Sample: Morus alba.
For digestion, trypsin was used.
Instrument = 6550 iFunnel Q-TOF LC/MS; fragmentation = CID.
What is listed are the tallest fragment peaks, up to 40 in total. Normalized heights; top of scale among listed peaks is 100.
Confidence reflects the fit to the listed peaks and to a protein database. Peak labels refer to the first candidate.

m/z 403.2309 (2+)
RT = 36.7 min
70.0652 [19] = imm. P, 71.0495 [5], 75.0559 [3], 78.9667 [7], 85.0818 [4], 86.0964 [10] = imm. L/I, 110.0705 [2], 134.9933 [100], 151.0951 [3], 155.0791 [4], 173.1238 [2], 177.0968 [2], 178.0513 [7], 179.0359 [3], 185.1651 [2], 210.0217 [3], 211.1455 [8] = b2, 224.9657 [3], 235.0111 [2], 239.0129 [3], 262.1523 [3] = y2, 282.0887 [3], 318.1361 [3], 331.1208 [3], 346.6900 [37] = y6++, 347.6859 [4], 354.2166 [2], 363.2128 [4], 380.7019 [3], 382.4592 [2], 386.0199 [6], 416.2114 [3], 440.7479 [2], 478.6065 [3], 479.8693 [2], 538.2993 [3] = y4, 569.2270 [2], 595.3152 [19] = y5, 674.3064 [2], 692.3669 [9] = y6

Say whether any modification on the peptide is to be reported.
The answer is no.

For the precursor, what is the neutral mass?
Taking the proton mass 1.00728 off the m/z and then multiplying by 2 gives 804.447 Da.

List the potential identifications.
1) LPGYLSR | 0.95